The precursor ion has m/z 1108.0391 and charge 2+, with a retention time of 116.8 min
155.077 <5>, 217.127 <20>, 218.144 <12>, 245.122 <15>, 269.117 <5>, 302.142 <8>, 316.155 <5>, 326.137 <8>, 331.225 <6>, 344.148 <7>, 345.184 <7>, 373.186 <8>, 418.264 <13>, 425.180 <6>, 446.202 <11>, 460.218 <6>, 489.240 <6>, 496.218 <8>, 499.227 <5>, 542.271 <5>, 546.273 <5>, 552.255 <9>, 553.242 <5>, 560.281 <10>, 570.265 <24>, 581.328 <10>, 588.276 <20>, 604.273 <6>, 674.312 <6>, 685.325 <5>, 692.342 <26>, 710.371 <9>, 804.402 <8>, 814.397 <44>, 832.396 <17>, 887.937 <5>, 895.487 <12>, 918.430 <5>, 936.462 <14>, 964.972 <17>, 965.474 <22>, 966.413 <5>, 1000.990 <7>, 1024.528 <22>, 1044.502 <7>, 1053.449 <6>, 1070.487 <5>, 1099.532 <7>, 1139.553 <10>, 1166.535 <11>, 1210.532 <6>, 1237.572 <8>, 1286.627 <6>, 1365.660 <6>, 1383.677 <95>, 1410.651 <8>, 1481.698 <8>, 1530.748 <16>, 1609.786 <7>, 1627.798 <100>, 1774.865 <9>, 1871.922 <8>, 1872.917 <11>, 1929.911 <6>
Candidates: {"AGSAGPFPFPFDEGKEYSIAK": "almost certain"}
Chemical formula: C104H147N23O31 | Calculated mass: 2214.0633 Da | Error: +0.1 ppm | Explained intensity: 70% | Bond coverage: 13 of 20 | Organism: Pseudomonas aeruginosa | Precursor neutral mass: 2214.064 Da | Residues the ladder does not order: A1-A4, G14-K15, S18-K21
Fragment ions: 373.19 = AGPF internal; 418.26 = y(4); 560.28 = a(7); 570.27 = b(7)-18; 581.33 = y(5); 588.28 = b(7); 604.27 = PFPFD internal; 674.31 = PFDEGK internal; 685.33 = b(8); 692.34 = y(12)^2; 710.37 = y(6); 804.40 = a(9); 814.40 = y(14)^2; 832.40 = b(9); 887.94 = y(15)^2; 895.49 = y(8); 936.46 = y(16)^2; 964.97 = y(17)^2; 965.47 = y(17)^2 isotope; 1024.53 = y(9); 1099.53 = prec-17^2; 1139.55 = y(10); 1286.63 = y(11); 1365.66 = y(12)-18; 1383.68 = y(12); 1530.75 = y(13); 1609.79 = y(14)-18; 1627.80 = y(14); 1774.87 = y(15); 1871.92 = y(16); 1872.92 = y(16) isotope

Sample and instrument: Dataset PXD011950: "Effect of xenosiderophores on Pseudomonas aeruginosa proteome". This one is from Pseudomonas aeruginosa PAO1. Sample details: strain: PAO1; material: cell lysate; medium: iron-starvation medium. The digesting enzyme was trypsin. Acquisition was done on Q Exactive.